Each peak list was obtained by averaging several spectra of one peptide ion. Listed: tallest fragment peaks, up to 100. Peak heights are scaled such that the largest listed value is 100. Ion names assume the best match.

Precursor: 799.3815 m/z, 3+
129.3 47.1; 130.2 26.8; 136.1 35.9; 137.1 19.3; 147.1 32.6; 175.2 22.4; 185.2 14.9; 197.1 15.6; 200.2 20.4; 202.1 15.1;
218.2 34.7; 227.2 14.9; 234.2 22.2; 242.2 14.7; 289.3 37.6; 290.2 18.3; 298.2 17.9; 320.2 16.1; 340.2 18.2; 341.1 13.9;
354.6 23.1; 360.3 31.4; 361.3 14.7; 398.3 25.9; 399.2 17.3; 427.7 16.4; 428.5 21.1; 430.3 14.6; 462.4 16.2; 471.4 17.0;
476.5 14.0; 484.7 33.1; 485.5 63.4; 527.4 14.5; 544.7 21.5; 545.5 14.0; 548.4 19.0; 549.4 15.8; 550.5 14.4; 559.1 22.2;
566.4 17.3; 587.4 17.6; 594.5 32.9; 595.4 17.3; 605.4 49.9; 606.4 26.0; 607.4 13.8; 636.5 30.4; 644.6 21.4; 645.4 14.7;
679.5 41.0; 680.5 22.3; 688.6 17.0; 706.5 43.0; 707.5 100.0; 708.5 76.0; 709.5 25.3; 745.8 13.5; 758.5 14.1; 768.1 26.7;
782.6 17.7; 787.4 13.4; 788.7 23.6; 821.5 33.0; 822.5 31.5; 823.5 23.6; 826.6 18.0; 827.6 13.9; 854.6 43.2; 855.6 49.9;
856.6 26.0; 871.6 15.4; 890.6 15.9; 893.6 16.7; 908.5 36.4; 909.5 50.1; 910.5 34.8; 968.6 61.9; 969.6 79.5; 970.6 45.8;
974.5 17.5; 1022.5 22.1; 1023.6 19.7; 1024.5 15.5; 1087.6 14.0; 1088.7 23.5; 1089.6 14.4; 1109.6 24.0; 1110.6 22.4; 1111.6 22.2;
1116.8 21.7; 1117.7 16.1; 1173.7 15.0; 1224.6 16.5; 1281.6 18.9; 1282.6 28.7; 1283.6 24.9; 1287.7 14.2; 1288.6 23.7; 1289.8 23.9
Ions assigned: {"y1": 147.1, "y2": 218.2, "b3": 242.2, "y3": 289.3, "b7(2+)": 354.6, "y4": 360.3, "b4": 398.3, "y6": 548.4, "b6": 594.5, "b6 isotope": 595.4, "y7": 605.4, "y7 isotope": 606.4, "b12(2+)": 644.6, "y8": 706.5, "b7": 707.5, "b15(2+)": 788.7, "y9": 821.5, "a8": 826.6, "b8": 854.6, "y10": 908.5, "b9": 968.6, "y11": 1022.5, "y12": 1109.6, "b23-18(2+)": 1116.8, "y13": 1224.6, "y14": 1281.6, "b12": 1287.7}
Ranking:
1. PGSRPVLFNFGDSNSDTGGMAAAK | 99%
Mods: none | Chemical formula: C102H158N30O35S | Monoisotopic mass: 2395.1227 Da | Intensity explained: 33% | Cleavages seen: 19 of 23 | Order not shown by the fragments: P1-S3, P5-V6, G19-M20

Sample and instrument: In terms of species, the sample is from Zea mays. Fragmentation used: HCD. MS2 resolution: low (0.5 m/z tolerance).